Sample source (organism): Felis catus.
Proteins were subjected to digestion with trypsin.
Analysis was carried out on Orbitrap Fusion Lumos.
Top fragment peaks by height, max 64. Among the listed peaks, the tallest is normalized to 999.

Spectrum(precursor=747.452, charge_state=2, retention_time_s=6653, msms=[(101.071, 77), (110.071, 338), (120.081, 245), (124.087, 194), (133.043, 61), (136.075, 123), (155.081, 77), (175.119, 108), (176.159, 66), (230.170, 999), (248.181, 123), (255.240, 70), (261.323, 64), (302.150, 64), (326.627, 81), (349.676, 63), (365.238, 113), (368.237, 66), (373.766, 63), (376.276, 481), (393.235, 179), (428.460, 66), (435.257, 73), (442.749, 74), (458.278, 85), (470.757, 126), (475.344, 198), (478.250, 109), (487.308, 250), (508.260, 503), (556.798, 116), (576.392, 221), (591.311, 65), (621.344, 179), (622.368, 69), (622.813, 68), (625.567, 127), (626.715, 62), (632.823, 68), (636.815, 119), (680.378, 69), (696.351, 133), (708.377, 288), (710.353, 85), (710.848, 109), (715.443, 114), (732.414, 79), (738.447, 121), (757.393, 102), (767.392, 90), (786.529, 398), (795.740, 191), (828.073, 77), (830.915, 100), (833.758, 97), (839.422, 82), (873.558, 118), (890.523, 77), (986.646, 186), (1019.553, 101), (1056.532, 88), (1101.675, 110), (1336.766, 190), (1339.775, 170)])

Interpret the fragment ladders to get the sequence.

From precursor m/z 747.452 and charge 2+, the neutral mass comes to 1492.889 Da.

y ions, from the C-terminus, starting at water plus a proton (19.018):
y1 376.276: +357.258 = K(+229.16)
y2 475.344: +99.068 = V
y3 576.392: +101.048 = T
y5 786.529: +210.137 = a gap (could be L/I + P, in either order)
y6 873.558: +87.029 = S
y7 986.646: +113.088 = L/I
y8 1101.675: +115.029 = D
Step from the final y ion to the whole peptide (MH+): 392.22 = Y with the terminal +229.16

For the b series, read from the N-terminus and start from a proton (1.007):
b1 393.235: +392.228 = Y with the terminal +229.16
b2 508.260: +115.025 = D
b3 621.344: +113.084 = L/I
b4 708.377: +87.033 = S
b ion 1019.553: +311.176 = a gap of unknown composition
End of the b ladder to MH+ - H2O: 456.33 = a gap (could be K(+229.16) + V, in either order)

Sequence with mass gaps: (tmt)-YDLS[210.137 Da]TVK(tmt). Mass does not tell L from I, so L stands for either.

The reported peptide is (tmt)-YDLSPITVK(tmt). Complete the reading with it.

210.137 = PI (calculated 210.137)
Whole peptide: calculated 1492.891 Da, measured 1492.889.

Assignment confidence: confident
Peak identities: 376.276 (y1), 475.344 (y2), 576.392 (y3), 786.529 (y5), 873.558 (y6), 986.646 (y7), 1101.675 (y8), 393.235 (b1), 508.260 (b2), 621.344 (b3), 708.377 (b4), 1019.553 (b7), 365.238 (a1), 680.378 (a4), 738.447 (precursor-H2O(2+)), 136.075 (immonium Y), 230.170 (intact tag)